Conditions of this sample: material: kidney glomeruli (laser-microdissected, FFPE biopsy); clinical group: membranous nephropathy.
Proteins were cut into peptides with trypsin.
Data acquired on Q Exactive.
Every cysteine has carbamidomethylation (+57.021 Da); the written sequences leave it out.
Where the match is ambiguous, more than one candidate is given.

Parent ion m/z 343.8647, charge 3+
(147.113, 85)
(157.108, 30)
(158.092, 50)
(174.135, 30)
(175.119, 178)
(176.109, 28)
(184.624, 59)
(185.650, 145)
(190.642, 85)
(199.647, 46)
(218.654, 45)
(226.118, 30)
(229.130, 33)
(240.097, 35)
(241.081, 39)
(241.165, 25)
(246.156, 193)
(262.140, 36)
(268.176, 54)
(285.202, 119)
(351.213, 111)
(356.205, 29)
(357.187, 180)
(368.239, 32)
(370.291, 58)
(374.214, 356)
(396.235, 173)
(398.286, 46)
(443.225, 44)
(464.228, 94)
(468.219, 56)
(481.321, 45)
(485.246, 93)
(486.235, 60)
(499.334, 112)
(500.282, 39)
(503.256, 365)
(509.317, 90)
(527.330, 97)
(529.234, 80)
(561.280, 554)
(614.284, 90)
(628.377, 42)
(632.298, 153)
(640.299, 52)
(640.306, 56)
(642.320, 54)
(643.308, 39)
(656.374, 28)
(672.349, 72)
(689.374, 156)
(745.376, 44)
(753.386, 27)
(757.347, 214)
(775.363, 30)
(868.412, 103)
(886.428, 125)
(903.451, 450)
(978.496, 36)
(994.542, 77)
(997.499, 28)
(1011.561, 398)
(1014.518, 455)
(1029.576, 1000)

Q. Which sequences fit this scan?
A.
1) RKLEEQAR - near certain

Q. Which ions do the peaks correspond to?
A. 1029.576 is parent+ | 503.256 is y4+ | 374.214 is y3+ | 246.156 is y2+ | 357.187 is y3-NH3+ | 175.119 is y1+ | 632.298 is y5+ | 285.202 is b2+ | 499.334 is a4+ | 527.330 is b4+ | 485.246 is y4-H2O+ | 509.317 is b4-H2O+ | 614.284 is y5-H2O+ | 190.642 is b3-H2O++ | 486.235 is y4-NH3+ | 370.291 is a3+ | 268.176 is b2-NH3+ | 158.092 is y1-NH3+ | 199.647 is b3++ | 398.286 is b3+ | 745.376 is y6+ | 628.377 is a5+ | 229.130 is y2-NH3+ | 157.108 is y1-H2O+ | 356.205 is y3-H2O+ | 656.374 is b5+

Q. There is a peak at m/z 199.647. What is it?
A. m/z 199.647 is b3++: the first 3 residues (RKL), charge 2+.

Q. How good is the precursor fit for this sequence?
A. The calculated m/z equals 343.8648; accordingly, the error equals -0.4 ppm.

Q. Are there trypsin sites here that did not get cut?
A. Number missed: 2, directly after R1 and K2.

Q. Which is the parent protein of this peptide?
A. Src substrate cortactin (CTTN, Q14247), residues 389 to 396.